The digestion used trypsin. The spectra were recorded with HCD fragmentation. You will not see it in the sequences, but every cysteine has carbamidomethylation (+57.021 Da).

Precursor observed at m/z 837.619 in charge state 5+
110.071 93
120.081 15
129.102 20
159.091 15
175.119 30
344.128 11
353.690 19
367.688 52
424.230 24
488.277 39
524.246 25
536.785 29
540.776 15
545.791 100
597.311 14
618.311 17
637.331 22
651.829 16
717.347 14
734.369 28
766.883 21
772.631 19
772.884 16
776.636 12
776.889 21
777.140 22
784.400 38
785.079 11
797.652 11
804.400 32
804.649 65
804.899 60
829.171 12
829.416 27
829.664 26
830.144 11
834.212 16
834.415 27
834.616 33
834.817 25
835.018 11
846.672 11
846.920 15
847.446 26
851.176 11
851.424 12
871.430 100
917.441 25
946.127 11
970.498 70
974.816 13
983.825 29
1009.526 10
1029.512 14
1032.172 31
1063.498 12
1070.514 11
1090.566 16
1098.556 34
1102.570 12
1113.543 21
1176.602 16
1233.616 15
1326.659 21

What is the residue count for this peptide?
34 amino acid residues.

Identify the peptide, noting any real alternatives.
RNPQTHLKDPDMVWDFWSLRPESLHQVSFLFSDR [99%]

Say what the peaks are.
b9^2 (545.791), y7 (871.430), imm. H (110.071), y8 (970.498), b6^2 (367.688), b8^2 (488.277), y6 (784.400), y9 (1098.556), parent-17^5 2nd isotope (834.616), y25^3 (1032.172), y1 (175.119), b9-18^2 (536.785), b24^3 (983.825), b6 (734.369), parent-17^5 isotope (834.415), b7 (847.446), b15^2 (917.441), parent-17^5 3rd isotope (834.817), y4 (524.246), b7^2 (424.230), y5 (637.331), y21^2 (1326.659), b13^2 (766.883), y10^2 (618.311), b9 (1090.566), b11^2 (651.829), parent-17^5 (834.212), y9-18^2 (540.776), imm. W (159.091), y20^2 (1233.616), imm. F (120.081), b5 (597.311), b12^2 (717.347), b25^3 (1029.512), y18^2 (1102.570), PDM internal (344.128), y26^3 (1070.514), b23^3 (946.127), y17^2 (1009.526)

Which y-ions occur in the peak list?
y1, y4, y5, y6, y7, y8, y9, y10, y17, y18, y20, y21, y25 and y26.

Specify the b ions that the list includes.
b5, b6, b7, b8, b9, b11, b12, b13, b15, b23, b24 and b25.

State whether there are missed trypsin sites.
2 left uncut: after R1 and K8.

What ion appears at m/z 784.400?
Peak at m/z 784.400, assigned y6: the last 6 residues (FLFSDR), charge 1+.